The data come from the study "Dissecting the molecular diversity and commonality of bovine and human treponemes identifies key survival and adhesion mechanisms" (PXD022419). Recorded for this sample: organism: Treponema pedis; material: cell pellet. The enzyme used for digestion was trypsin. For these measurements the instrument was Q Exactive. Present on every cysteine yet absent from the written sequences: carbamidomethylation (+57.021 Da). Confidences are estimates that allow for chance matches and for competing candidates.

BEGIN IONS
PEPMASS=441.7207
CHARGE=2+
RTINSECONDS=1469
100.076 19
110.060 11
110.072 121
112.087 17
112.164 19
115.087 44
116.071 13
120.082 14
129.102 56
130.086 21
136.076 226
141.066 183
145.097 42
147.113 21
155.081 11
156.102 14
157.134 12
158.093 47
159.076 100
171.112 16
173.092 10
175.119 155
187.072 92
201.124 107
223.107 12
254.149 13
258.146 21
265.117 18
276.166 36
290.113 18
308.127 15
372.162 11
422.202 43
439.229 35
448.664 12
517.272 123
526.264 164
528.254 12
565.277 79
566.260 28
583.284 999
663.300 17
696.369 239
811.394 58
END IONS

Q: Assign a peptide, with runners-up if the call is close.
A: ADIGSYTR (99%)

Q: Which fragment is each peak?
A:
- Imm-R-NH3, 112.09
- Imm-Y, 136.08
- y1-NH3+, 158.09
- a2+, 159.08
- int(IG), 171.11
- y1+, 175.12
- b2+, 187.07
- int(IGS), 258.15
- int(YT), 265.12
- y2+, 276.17
- int(GSY-H2O), 290.11
- int(GSY), 308.13
- y3-NH3+, 422.20
- y3+, 439.23
- y4+, 526.26
- y5-H2O+, 565.28
- y5-NH3+, 566.26
- y5+, 583.28
- y6+, 696.37
- y7+, 811.39

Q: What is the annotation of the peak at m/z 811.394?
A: m/z 811.394 is due to y7+, that is, the last 7 residues (DIGSYTR), charge 1+.

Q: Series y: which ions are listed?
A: y1, y2, y3, y4, y5, y6 and y7.

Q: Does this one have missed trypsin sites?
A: There are none.

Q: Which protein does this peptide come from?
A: Methyl-accepting chemotaxis protein (TPE_1170, S5ZU28, Treponema pedis), residues 228 to 235.